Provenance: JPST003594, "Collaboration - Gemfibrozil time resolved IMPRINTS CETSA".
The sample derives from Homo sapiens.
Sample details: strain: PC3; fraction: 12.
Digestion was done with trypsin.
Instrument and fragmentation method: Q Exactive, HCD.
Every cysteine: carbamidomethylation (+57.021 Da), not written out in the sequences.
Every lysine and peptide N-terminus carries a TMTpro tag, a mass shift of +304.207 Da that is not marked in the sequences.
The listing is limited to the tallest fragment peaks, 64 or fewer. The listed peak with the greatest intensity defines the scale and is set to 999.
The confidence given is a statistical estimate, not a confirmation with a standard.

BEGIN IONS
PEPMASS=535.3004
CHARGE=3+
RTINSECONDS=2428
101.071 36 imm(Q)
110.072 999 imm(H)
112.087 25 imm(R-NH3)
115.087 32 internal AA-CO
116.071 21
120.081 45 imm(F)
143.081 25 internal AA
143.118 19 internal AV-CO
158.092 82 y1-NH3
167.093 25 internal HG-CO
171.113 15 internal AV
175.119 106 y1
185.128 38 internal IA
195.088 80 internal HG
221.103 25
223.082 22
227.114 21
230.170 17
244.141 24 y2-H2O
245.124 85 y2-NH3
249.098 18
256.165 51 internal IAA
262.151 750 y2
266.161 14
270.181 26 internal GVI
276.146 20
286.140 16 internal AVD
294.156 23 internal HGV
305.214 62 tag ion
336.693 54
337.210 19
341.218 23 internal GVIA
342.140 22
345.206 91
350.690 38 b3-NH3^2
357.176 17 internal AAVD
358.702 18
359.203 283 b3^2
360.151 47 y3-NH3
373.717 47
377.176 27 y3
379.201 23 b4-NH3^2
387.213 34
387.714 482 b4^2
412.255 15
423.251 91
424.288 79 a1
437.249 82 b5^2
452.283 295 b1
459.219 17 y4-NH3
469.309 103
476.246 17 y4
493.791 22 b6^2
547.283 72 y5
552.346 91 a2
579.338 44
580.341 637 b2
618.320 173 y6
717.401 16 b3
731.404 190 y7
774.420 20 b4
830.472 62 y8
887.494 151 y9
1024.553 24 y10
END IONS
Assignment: FQHGVIAAVDSR
ID confidence: confident
Alternatives: nothing close
Modified residues: only the fixed ones
Chemical formula: C65[13C]7H115N19[15N]2O20
Monoisotopic mass: 1602.8803 Da
Precursor mass error: -0.6 ppm
Bond coverage: 11 of 11
From protein: Proteasome subunit beta type-8 (PSMB8, P28062)
Organism: Homo sapiens
Observed mass: 1602.879 Da